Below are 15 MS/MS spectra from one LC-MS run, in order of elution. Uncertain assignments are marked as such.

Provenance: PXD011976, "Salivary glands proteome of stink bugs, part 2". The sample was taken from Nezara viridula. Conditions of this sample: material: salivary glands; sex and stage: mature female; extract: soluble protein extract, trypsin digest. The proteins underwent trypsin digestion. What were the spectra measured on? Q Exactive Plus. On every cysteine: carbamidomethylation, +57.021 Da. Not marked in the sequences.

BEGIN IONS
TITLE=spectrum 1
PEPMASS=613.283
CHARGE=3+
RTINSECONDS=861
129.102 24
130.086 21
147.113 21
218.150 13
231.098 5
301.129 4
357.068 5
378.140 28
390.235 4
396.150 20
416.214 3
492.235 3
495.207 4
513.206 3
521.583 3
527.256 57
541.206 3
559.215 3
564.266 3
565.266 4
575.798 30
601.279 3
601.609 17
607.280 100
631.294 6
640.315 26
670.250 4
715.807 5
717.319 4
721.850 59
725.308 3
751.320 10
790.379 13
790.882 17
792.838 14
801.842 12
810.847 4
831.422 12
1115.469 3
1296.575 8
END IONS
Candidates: {"EEHYEYRPGASEATAK": "99%"}
Residues whose order the peaks leave open: Y6-R7, P8-E12, A13-T14
Interpreted peaks: 129.102 (y1-H2O); 130.086 (y1-NH3); 147.113 (y1); 218.150 (y2); 231.098 (a2); 301.129 (internal HY); 378.140 (b3-H2O); 390.235 (y4); 396.150 (b3); 416.214 (y9 2+); 495.207 (b7-H2O 2+); 527.256 (y14 3+); 541.206 (b4-H2O); 559.215 (b4); 575.798 (y11 2+); 607.280 (prec-H2O 3+); 640.315 (y12 2+); 670.250 (b5-H2O); 715.807 (b12-H2O 2+); 721.850 (y13 2+); 751.320 (b13-H2O 2+); 790.379 (y14 2+); 790.882 (y14 2+ M+1); 801.842 (b14-H2O 2+); 810.847 (b14 2+); 831.422 (y9)

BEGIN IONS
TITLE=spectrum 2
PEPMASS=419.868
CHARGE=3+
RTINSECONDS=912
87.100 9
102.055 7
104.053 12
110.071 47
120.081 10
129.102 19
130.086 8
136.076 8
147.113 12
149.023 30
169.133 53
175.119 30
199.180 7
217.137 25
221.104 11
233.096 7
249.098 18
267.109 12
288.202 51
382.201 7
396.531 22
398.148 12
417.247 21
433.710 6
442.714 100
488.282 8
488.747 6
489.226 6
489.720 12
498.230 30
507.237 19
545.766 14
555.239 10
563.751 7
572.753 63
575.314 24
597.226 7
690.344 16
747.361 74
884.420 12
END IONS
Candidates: {"LMEHGDSAEIR": "99%"}
Residues whose order the peaks leave open: none
Interpreted peaks: 102.055 (imm E); 104.053 (imm M); 110.071 (imm H); 175.119 (y1); 217.137 (a2); 249.098 (internal EH-H2O); 267.109 (internal EH); 288.202 (y2); 398.148 (internal MEH); 417.247 (y3); 433.710 (y8-H2O 2+); 442.714 (y8 2+); 488.282 (y4); 498.230 (y9-H2O 2+); 507.237 (y9 2+); 563.751 (y10-H2O 2+); 572.753 (y10 2+); 575.314 (y5); 690.344 (y6); 747.361 (y7); 884.420 (y8)

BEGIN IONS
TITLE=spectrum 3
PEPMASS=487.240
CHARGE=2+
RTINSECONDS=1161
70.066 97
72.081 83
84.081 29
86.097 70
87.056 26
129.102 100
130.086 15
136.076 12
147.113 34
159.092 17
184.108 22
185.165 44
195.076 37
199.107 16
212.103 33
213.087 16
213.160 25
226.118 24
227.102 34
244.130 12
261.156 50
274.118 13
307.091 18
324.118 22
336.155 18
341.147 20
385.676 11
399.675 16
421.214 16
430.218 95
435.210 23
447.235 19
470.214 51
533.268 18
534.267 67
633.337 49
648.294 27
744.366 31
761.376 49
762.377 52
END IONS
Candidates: {"NPEVSWNK": "99%"}
Residues whose order the peaks leave open: none
Interpreted peaks: 70.066 (imm P); 72.081 (imm V); 84.081 (imm K-NH3); 87.056 (a1); 129.102 (y1-H2O); 130.086 (y1-NH3); 147.113 (y1); 159.092 (imm W); 184.108 (a2); 195.076 (b2-NH3); 199.107 (internal PE-CO); 212.103 (b2); 227.102 (internal PE); 244.130 (y2-NH3); 261.156 (y2); 274.118 (internal SW); 324.118 (b3-NH3); 341.147 (b3); 421.214 (y7-H2O 2+); 430.218 (y7 2+); 447.235 (y3); 534.267 (y4); 633.337 (y5); 744.366 (y6-H2O); 762.377 (y6)

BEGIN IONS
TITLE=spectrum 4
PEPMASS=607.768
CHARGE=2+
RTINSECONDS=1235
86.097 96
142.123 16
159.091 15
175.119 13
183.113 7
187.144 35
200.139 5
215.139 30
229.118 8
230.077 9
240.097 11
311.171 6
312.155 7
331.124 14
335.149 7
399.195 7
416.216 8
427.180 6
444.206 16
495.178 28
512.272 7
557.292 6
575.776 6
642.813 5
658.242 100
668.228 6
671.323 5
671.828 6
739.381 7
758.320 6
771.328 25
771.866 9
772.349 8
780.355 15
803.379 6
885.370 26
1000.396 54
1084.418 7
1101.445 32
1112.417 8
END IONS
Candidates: {"ITDNIYCCR": "99%"}
Residues whose order the peaks leave open: none
Interpreted peaks: 86.097 (imm L/I); 175.119 (y1); 187.144 (a2); 215.139 (b2); 230.077 (internal DN); 312.155 (b3-H2O); 331.124 (internal TDN); 335.149 (y2); 416.216 (a4); 427.180 (b4-NH3); 444.206 (b4); 495.178 (y3); 557.292 (b5); 658.242 (y4); 771.328 (y5); 885.370 (y6); 1000.396 (y7); 1084.418 (y8-NH3); 1101.445 (y8)

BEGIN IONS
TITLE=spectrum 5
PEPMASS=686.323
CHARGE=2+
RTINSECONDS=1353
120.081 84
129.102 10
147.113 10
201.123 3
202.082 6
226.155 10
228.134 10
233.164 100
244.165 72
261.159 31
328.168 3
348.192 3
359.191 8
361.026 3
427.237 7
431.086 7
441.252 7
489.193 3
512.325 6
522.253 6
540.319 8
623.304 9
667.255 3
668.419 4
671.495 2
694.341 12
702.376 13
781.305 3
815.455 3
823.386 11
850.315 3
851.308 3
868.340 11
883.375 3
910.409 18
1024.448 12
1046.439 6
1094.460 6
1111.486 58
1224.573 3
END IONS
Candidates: {"FLSNSEATYDPK": "99%"}
Residues whose order the peaks leave open: none
Interpreted peaks: 120.081 (imm F); 129.102 (y1-H2O); 147.113 (y1); 201.123 (internal LS); 202.082 (internal SN); 226.155 (y2-H2O); 233.164 (a2); 244.165 (y2); 261.159 (b2); 348.192 (b3); 359.191 (y3); 522.253 (y4); 623.304 (y5); 694.341 (y6); 823.386 (y7); 910.409 (y8); 1024.448 (y9); 1094.460 (y10-NH3); 1111.486 (y10); 1224.573 (y11)

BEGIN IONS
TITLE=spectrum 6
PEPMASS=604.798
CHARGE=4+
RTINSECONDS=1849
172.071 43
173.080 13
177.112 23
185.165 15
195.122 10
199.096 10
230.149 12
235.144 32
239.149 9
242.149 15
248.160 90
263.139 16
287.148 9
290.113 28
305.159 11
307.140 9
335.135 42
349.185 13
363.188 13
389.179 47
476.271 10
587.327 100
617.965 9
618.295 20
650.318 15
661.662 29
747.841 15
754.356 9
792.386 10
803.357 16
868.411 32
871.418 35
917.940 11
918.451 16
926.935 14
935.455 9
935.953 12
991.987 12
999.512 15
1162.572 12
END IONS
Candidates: {"GNYVLQSAHFHYGSEHLIDTK": "99%"}
Residues whose order the peaks leave open: G1-N2, S7-A8, H9-F10, G13-L17, T20-K21
Interpreted peaks: 172.071 (b2); 230.149 (y2-H2O); 235.144 (internal YV-CO); 242.149 (internal LQ); 248.160 (y2); 263.139 (internal YV); 307.140 (a3); 335.135 (b3); 363.188 (y3); 476.271 (y4); 650.318 (y11 2+); 661.662 (y17 3+); 792.386 (y13 2+); 871.418 (y15 2+); 926.935 (y16-NH3 2+); 935.455 (y16 2+); 935.953 (y16 2+ M+1); 991.987 (y17 2+); 999.512 (y9); 1162.572 (y10)

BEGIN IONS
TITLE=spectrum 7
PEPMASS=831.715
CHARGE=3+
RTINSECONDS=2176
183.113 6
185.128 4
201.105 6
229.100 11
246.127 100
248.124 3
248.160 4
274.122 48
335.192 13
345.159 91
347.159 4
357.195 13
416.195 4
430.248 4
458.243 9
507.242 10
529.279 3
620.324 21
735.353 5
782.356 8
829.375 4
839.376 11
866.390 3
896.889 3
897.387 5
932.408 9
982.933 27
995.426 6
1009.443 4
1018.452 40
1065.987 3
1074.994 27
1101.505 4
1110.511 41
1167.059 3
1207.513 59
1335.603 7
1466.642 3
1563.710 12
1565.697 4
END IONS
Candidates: {"CLALATADNPMKPDEMDLGDSTK": "99%"}
Residues whose order the peaks leave open: P13-D14, G19-D20, T22-K23
Interpreted peaks: 185.128 (internal LA); 201.105 (internal PM-CO); 229.100 (internal PM); 246.127 (a2); 248.160 (y2); 274.122 (b2); 335.192 (y3); 345.159 (b3); 357.195 (internal PMK); 430.248 (a4); 458.243 (b4); 507.242 (y5); 529.279 (b5); 620.324 (y6); 735.353 (y7); 782.356 (y14 2+); 839.376 (y15 2+); 866.390 (y8); 896.889 (y16 2+); 897.387 (y16 2+ M+1); 932.408 (y17 2+); 982.933 (y18 2+); 995.426 (y9); 1009.443 (y19-H2O 2+); 1018.452 (y19 2+); 1065.987 (y20-H2O 2+); 1074.994 (y20 2+); 1101.505 (y21-H2O 2+); 1110.511 (y21 2+); 1167.059 (y22 2+); 1207.513 (y11); 1335.603 (y12); 1466.642 (y13); 1563.710 (y14)

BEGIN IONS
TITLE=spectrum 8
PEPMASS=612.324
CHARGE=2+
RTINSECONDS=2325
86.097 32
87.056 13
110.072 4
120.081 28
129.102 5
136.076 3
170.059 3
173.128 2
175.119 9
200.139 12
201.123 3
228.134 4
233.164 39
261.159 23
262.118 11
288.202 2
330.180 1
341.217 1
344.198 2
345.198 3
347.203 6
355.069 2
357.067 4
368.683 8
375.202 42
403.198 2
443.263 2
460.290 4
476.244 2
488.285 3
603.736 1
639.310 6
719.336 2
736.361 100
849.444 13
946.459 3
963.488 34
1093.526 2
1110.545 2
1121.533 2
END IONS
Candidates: {"LFNLPYETAR": "99%"}
Residues whose order the peaks leave open: L1-F2, T8-A9
Interpreted peaks: 86.097 (imm L/I); 87.056 (imm N); 120.081 (imm F); 136.076 (imm Y); 175.119 (y1); 200.139 (internal NL-CO); 228.134 (internal NL); 233.164 (a2); 261.159 (b2); 262.118 (internal FN); 330.180 (y3-NH3); 347.203 (y3); 368.683 (y6 2+); 375.202 (b3); 460.290 (a4); 476.244 (y4); 488.285 (b4); 639.310 (y5); 719.336 (y6-NH3); 736.361 (y6); 849.444 (y7); 946.459 (y8-NH3); 963.488 (y8); 1093.526 (y9-NH3)

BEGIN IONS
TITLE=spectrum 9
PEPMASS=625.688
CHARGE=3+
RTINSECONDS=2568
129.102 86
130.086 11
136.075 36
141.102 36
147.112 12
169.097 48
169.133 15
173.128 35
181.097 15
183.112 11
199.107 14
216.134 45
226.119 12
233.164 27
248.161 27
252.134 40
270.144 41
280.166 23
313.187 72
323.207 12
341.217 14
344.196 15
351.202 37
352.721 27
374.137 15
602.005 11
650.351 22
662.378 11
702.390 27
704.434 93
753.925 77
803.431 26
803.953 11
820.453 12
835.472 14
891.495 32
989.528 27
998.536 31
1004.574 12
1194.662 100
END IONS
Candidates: {"APTVPSKPVYMPVFLTK": "99%"}
Residues whose order the peaks leave open: P5-K7, P8-V9, P12-L15
Interpreted peaks: 129.102 (y1-H2O); 130.086 (y1-NH3); 136.075 (imm Y); 141.102 (a2); 147.112 (y1); 169.097 (b2); 181.097 (internal PT-H2O); 199.107 (internal PT); 216.134 (internal SK); 248.161 (y2); 252.134 (b3-H2O); 270.144 (b3); 313.187 (internal PSK); 344.196 (internal PVF); 351.202 (b4-H2O); 352.721 (y6 2+); 602.005 (y16 3+); 704.434 (y6); 753.925 (y13 2+); 835.472 (y7); 998.536 (y8); 1194.662 (y10)

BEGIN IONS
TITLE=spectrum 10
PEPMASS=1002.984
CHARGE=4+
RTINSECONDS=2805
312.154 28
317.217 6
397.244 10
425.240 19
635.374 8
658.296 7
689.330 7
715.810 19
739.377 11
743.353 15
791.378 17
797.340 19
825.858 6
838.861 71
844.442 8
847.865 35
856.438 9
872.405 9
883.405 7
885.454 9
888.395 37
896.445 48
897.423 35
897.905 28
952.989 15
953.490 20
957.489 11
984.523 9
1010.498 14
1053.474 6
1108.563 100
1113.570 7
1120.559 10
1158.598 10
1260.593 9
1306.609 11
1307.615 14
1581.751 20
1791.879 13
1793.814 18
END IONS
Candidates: {"TFGDGVVHMSHFDYTVPVDIPLPSHGSGAGSPEETAIGK": "90%"}
Residues whose order the peaks leave open: T1-F12, P17-V18, P21-L22, P23-H25, G26-S31, P32-A36, I37-K39
Interpreted peaks: 312.154 (internal PVD); 317.217 (y3); 397.244 (internal TVPV); 425.240 (internal PVDI); 635.374 (internal PVDIPL); 658.296 (b12 2+); 715.810 (b13 2+); 739.377 (y23 3+); 791.378 (y17 2+); 797.340 (b14 2+); 838.861 (b15-H2O 2+); 844.442 (y8); 847.865 (b15 2+); 888.395 (b16-H2O 2+); 896.445 (y19 2+); 952.989 (y20 2+); 953.490 (y20 2+ M+1); 1010.498 (y21 2+); 1108.563 (y23 2+); 1260.593 (y14); 1581.751 (y17); 1791.879 (y19)

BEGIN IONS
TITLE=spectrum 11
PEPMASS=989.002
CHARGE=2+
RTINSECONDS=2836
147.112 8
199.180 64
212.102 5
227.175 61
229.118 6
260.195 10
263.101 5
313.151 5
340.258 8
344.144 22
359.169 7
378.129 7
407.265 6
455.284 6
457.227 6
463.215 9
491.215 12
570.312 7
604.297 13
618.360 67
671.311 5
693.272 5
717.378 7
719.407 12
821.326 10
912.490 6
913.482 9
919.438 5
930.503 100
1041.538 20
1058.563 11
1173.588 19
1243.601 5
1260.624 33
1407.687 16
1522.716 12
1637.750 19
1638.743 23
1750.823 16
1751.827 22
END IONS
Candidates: {"IILDDFSDQPNTPNFLK": "99%"}
Residues whose order the peaks leave open: P10-N11, P13-N14
Interpreted peaks: 147.112 (y1); 199.180 (a2); 212.102 (internal PN); 227.175 (b2); 229.118 (internal LD); 260.195 (y2); 263.101 (internal DF); 313.151 (internal PNT); 340.258 (b3); 344.144 (internal LDD); 359.169 (internal PNF); 378.129 (internal DDF); 407.265 (y3); 455.284 (b4); 457.227 (internal ILDD); 491.215 (internal LDDF); 570.312 (b5); 618.360 (y5); 671.311 (internal PNTPNF); 717.378 (b6); 719.407 (y6); 912.490 (y8-H2O); 913.482 (y8-NH3); 919.438 (b8); 930.503 (y8); 1041.538 (y9-NH3); 1058.563 (y9); 1173.588 (y10); 1243.601 (y11-NH3); 1260.624 (y11); 1407.687 (y12); 1522.716 (y13); 1637.750 (y14); 1638.743 (y14 M+1); 1750.823 (y15); 1751.827 (y15 M+1)

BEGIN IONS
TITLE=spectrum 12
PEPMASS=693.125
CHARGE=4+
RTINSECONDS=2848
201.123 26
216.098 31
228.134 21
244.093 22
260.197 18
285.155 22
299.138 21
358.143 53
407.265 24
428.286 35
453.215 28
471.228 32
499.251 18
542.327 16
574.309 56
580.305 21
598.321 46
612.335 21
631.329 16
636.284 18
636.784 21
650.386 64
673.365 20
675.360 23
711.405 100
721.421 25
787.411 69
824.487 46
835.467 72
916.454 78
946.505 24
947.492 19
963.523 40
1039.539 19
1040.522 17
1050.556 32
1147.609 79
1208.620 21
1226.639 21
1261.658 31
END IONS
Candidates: {"VPAATSAIITNEGIGINPSQNAGSVFLK": "90%"}
Residues whose order the peaks leave open: V1-A7, T10-I16, G23-V25, L27-K28
Interpreted peaks: 216.098 (internal TN); 228.134 (internal IN); 244.093 (internal NE); 260.197 (y2); 285.155 (internal GIN); 407.265 (y3); 499.251 (internal PAATSA); 574.309 (y11 2+); 580.305 (b7-H2O); 598.321 (b7); 631.329 (y12 2+); 650.386 (y6); 711.405 (b8); 721.421 (y7); 824.487 (b9); 835.467 (y8); 946.505 (y9-NH3); 963.523 (y9); 1050.556 (y10); 1147.609 (y11); 1208.620 (b13-NH3); 1261.658 (y12)

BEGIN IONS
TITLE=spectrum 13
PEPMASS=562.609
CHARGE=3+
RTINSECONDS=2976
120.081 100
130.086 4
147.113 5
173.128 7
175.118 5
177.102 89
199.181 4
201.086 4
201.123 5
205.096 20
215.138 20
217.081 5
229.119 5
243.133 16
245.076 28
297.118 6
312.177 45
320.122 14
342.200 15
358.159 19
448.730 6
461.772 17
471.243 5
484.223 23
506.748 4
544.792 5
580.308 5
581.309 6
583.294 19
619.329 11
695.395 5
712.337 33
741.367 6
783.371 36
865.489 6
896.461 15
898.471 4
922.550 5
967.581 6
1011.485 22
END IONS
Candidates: {"GFDELLDLAEVGDHR": "99%"}
Residues whose order the peaks leave open: G1-F2, G12-D13
Interpreted peaks: 120.081 (imm F); 175.118 (y1); 177.102 (a2); 201.086 (internal AE); 201.123 (internal LD-CO); 205.096 (b2); 215.138 (internal EL-CO); 217.081 (internal DE-CO); 229.119 (internal LD); 243.133 (internal EL); 245.076 (internal DE); 312.177 (y2); 320.122 (b3); 342.200 (internal LLD); 358.159 (internal DEL); 448.730 (y8 2+); 471.243 (internal DELL); 484.223 (y4); 583.294 (y5); 619.329 (y11 2+); 712.337 (y6); 741.367 (y13 2+); 783.371 (y7); 896.461 (y8); 1011.485 (y9)

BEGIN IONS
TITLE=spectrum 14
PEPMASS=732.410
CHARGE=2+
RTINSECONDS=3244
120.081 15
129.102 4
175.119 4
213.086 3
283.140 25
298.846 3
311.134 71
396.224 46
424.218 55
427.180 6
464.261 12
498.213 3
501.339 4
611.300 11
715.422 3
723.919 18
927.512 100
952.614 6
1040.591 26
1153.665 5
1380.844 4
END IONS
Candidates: {"(pyro)-QAGAILPDVDALVAK": "90%"}
Residues whose order the peaks leave open: Q1-A4, P7-D8, V9-D10, A11-K15
Interpreted peaks: 129.102 (y1-H2O); 213.086 (internal PD); 283.140 (a4); 311.134 (b4); 396.224 (a5); 424.218 (b5); 427.180 (internal PDVD); 464.261 (y9 2+); 501.339 (y5); 611.300 (internal PDVDAL); 715.422 (y7); 927.512 (y9); 1040.591 (y10); 1153.665 (y11)

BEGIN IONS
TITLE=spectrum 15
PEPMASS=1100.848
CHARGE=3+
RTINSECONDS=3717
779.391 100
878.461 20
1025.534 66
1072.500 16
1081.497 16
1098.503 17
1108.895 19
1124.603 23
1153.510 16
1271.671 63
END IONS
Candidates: {"EELSAAPDPGWPDCFNSGVFVFVPSEATFK": "60%"}
Interpreted peaks: 779.391 (y7); 878.461 (y8); 1025.534 (y9); 1124.603 (y10); 1153.510 (b11); 1271.671 (y11)